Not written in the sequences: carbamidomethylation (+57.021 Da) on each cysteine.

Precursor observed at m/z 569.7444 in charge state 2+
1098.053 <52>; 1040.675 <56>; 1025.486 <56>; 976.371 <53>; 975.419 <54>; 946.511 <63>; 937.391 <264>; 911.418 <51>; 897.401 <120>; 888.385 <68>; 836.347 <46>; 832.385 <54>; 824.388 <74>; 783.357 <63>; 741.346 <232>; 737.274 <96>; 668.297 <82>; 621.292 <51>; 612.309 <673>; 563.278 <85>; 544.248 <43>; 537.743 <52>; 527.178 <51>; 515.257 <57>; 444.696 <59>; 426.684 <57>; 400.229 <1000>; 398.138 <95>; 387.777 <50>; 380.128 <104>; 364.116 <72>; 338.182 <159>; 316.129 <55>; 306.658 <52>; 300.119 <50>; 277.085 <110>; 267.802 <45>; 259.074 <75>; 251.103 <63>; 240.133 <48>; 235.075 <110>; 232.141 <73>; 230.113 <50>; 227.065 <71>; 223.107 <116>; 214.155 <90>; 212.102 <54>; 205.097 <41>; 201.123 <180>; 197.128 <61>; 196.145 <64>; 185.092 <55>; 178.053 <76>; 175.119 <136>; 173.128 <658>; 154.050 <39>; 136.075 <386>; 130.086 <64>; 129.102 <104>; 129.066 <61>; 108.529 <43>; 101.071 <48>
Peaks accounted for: 175.119 y1 +R, 232.141 y2 +G, 400.229 y4 +PA, 515.257 y5 +D, 612.309 y6 +P, 306.658 y6(2+), 741.346 y7 +E, 888.385 y8 +M[+15.9949], 444.696 y8(2+), 975.419 y9 +S, 251.103 b2 +YS, 398.138 b3 +M[+15.9949], 527.178 b4 +E, 824.388 y8-CH4SO, 911.418 y9-CH4SO, 380.128 b3-H2O, 223.107 a2, 537.743 precursor-CH4SO(2+), 101.071 AG-CO internal, 129.066 AG internal, 235.075 SM[+15.9949] internal, 259.074 M[+15.9949]E-H2O internal, 277.085 M[+15.9949]E internal, 364.116 SM[+15.9949]E internal, 136.075 imm. Y
Best match: YSM[+15.9949]EPDPAGR
Est. probability: 99%
Lower-ranked matches: none
Modifications: oxidation on M3 | Formula: C47H71N13O18S | Observed mass: 1137.474 Da | Stretches of unproven order: P7-A8

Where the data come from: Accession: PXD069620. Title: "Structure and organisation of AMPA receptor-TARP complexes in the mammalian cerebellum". Species of origin: Sus scrofa domesticus. Conditions of this sample: material: cerebellar synaptosome AMPA receptor complexes; treatment: GluA4 nanobody (Nb74) pull-down. The protease used was trypsin. Measured on Q Exactive Plus (HCD).